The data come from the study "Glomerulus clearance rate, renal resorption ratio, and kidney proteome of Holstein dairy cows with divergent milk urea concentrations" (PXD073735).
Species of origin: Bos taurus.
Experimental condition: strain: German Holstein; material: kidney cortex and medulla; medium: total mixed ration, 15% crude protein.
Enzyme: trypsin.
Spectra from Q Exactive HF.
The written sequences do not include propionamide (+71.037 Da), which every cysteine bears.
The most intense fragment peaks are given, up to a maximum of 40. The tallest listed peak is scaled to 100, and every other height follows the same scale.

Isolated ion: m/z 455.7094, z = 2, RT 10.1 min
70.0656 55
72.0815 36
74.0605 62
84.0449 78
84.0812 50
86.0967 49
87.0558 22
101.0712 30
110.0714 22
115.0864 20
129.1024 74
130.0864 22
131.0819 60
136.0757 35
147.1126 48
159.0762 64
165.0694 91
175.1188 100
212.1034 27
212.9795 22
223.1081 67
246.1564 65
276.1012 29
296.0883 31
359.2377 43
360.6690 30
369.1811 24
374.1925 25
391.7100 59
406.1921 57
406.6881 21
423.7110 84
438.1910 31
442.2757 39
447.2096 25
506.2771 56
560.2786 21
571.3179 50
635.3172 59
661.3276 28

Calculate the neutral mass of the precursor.
909.404 Da [(m/z − 1.00728) × 2].

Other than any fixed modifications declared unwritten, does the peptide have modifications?
Reportable modification: yes; oxidation on M1 and oxidation on M4.

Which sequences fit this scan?
M(+15.99)QEM(+15.99)IAR, 99%

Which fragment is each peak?
84.0449 (imm E-H2O), 86.0967 (imm L/I), 101.0712 (imm Q), 175.1188 (y1), 212.1034 (b2-CH4SO), 246.1564 (y2), 276.1012 (b2), 359.2377 (y3), 423.7110 (precursor-CH4SO++), 442.2757 (y4-CH4SO), 506.2771 (y4), 571.3179 (y5-CH4SO), 635.3172 (y5)